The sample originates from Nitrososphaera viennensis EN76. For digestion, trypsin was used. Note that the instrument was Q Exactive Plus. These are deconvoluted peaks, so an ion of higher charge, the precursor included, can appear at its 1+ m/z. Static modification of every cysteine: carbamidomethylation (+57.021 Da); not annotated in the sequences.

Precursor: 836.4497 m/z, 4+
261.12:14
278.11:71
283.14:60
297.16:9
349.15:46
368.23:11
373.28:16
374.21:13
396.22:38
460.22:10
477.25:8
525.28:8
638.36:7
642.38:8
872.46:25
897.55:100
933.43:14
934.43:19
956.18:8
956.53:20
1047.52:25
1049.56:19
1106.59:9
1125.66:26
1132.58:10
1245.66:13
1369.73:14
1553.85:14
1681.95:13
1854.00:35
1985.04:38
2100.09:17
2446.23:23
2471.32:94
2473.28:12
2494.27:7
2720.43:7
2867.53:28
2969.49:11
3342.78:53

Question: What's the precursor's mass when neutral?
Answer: 3341.770 Da, i.e. (m/z − 1.00728) × 4.

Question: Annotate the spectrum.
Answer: 373.28 y3, 642.38 y6, 897.55 y8, 1125.66 y10, 1369.73 y12, 1553.85 y14, 1681.95 y15, 1854.00 y17, 1985.04 y18, 1049.56 y19^2+, 2471.32 y22, 956.18 y26^3+, 278.11 b2, 349.15 b3, 477.25 b4, 872.46 b8, 1132.58 b10, 1245.66 b11, 2446.23 b22, 460.22 b4-NH3, 3342.78 precursor, 261.12 internal-PY, 283.14 internal-PGQ, 374.21 internal-LPY, 396.22 internal-PGQL

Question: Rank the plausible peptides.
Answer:
1. YNAKPGQLPYILMGDKAIEDLDVRPGDIIK [confident]

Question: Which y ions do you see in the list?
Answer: y3, y6, y8, y10, y12, y14, y15, y17, y18, y19, y22 and y26.

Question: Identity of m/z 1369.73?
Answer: The ion at m/z 1369.73 is y12, corresponding to the last 12 residues (EDLDVRPGDIIK), charge 1+.

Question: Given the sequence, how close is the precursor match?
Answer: Referenced to the computed m/z of 836.4496, the error is +0.1 ppm.